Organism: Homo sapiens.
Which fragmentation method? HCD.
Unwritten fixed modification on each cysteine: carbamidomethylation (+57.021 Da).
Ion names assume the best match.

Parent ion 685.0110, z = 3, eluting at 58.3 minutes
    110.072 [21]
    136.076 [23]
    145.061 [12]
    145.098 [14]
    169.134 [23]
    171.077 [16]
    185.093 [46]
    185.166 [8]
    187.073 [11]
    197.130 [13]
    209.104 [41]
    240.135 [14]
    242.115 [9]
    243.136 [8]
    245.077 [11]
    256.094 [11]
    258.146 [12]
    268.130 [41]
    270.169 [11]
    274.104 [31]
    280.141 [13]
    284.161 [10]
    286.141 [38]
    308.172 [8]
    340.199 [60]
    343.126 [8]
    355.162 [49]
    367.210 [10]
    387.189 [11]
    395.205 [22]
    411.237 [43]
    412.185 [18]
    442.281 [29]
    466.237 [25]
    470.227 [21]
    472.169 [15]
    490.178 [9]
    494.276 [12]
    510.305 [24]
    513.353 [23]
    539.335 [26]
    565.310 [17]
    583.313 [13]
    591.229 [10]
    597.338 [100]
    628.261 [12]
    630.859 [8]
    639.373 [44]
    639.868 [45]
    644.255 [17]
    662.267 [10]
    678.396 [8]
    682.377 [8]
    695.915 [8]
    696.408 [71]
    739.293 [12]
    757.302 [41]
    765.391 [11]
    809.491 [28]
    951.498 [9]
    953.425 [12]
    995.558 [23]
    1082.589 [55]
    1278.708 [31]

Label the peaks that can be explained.
y3 (340.199) | y4 (411.237) | y5 (510.305) | y6 (597.338) | y7 (696.408) | y8 (809.491) | y10 (995.558) | y11 (1082.589) | y13 (1278.708) | b2 (185.093) | b3 (286.141) | y7-H2O (678.396) | y13-H2O++ (630.859) | b3-H2O (268.130) | b4-H2O (355.162) | b5-H2O (412.185) | b7-H2O (628.261) | b8-H2O (757.302) | b10-H2O (953.425) | a3 (258.146) | internal SG (145.061) | internal PV-CO (169.134) | internal GE (187.073) | internal PV (197.130) | internal AH (209.104) | internal EL (243.136) | internal DE (245.077) | internal GTD-H2O (256.094) | internal GTD (274.104) | internal AHA (280.141) | internal PVS (284.161) | internal VAH (308.172) | internal SGEL (387.189) | internal SVAH (395.205) | internal PVSGE (470.227) | internal PVSGEL (583.313) | immonium H (110.072)

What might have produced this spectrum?
[Acetyl]-AATSGTDEPVSGELVSVAHAL 99%

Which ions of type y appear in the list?
y3, y4, y5, y6, y7, y8, y10, y11 and y13.

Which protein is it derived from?
Protein PBDC1 (PBDC1, Q9BVG4), residues 2 to 22.

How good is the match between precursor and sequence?
Theory gives m/z 685.0077; the error is then +4.9 ppm.

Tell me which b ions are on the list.
b2 and b3.